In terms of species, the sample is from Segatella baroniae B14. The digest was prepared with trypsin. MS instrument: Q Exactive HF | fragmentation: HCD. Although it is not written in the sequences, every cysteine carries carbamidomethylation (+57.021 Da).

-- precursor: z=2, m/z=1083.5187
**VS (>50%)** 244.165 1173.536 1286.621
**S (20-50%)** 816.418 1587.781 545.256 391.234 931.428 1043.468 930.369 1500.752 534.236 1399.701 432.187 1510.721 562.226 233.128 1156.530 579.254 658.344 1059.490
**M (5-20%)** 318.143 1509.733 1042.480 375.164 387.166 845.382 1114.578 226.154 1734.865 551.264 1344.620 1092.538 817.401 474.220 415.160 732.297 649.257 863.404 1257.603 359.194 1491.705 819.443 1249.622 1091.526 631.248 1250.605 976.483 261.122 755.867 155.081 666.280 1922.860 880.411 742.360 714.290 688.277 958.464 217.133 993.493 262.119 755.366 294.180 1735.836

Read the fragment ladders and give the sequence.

Precursor record: m/z 1083.5187 | charge 2+ | neutral mass 2165.023 Da.

y ladder as read from the C-terminus, with water plus a proton (19.018) as the base:
y2 244.165: +225.147 = tentatively K + P, order unknown
y3 359.194: +115.029 = D
y4 474.220: +115.026 = D
y5 545.256: +71.036 = A
y6 658.344: +113.088 = L/I
y8 816.418: +158.074 = tentatively A + S, or G + T, order unknown
y9 931.428: +115.010 = D
y10 1059.490: +128.062 = Q
y11 1173.536: +114.046 = N
y12 1286.621: +113.085 = L/I
y13 1399.701: +113.080 = L/I
y14 1500.752: +101.051 = T
y15 1587.781: +87.029 = S
y16 1734.865: +147.084 = F
Subtracting the last y ion from MH+: 431.17 = a gap, not read here

b series, N-terminal residue first, counted from a proton (1.007):
b2 155.081: +154.074 = tentatively G + P, order unknown
b3 318.143: +163.062 = Y
b4 432.187: +114.044 = N
b5 579.254: +147.067 = F
b6 666.280: +87.026 = S
b8 880.411: +214.131 = tentatively L/I + T, order unknown
b9 993.493: +113.082 = L/I
b? 1922.860: +929.367 = a gap, not read here
MH+ less water exceeds the last b ion by 225.16, corresponding to tentatively K + P, order unknown

Combined: [gap 154.074]YNFSTLLNQD[gap 158.074]LADD[gap 225.147]. These steps give only the mass of each gap. Mass does not tell L from I, so L stands for either.

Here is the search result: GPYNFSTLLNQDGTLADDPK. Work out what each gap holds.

The gap of 154.074 is GP, calculated 154.074.
The gap of 158.074 is GT, calculated 158.069.
The gap of 225.147 is PK, calculated 225.148.
Total: 2165.028 Da calculated, 2165.023 Da from the precursor.

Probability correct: 0.99
Fragment matches:
155.081  b2
226.154  y2-H2O
233.128  internal PY-CO
244.165  y2
261.122  internal PY
262.119  internal NF
318.143  b3
359.194  y3
375.164  internal PYN
415.160  b4-NH3
432.187  b4
474.220  y4
545.256  y5
551.264  a5
562.226  b5-NH3
579.254  b5
649.257  b6-NH3
658.344  y6
666.280  b6
742.360  y7-NH3
816.418  y8
863.404  b8-NH3
880.411  b8
931.428  y9
976.483  b9-NH3
993.493  b9
1042.480  y10-NH3
1059.490  y10
1173.536  y11
1286.621  y12
1399.701  y13
1500.752  y14
1587.781  y15
1734.865  y16
1922.860  b18